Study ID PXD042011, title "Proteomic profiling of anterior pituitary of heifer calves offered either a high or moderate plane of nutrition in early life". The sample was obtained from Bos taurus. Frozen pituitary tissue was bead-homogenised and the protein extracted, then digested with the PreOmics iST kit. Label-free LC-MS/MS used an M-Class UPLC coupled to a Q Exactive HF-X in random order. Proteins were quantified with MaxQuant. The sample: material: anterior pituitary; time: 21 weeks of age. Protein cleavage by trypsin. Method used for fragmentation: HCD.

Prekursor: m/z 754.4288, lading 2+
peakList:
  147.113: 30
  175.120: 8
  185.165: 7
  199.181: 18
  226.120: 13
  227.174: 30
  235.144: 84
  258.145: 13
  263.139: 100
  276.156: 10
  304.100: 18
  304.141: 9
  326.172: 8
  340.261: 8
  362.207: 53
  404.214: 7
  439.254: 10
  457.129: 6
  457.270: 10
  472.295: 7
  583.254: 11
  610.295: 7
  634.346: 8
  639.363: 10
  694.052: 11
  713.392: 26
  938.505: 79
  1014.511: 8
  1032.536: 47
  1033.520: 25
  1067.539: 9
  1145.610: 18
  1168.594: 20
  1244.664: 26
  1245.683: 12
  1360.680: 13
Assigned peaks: y1 175.120, y4 472.295, y7 713.392, y9 938.505, y10 1067.539, y11 1168.594, b2 227.174, b3 340.261, a2 199.181
Plausible peptides:
1. LLITEPQPGSPLSR [confident, 99%]
Theoretical neutral mass: 1506.8406 Da
Precursor error: +1.6 ppm
Explained intensity: 26%
Cleavages seen: 7 of 13
Source protein: Fibronectin type III domain-containing protein 1 (FNDC1, E1BI51)
Neutral mass: 1506.843 Da
Stretches of unproven order: P6-Q7, P8-S10, P11-S13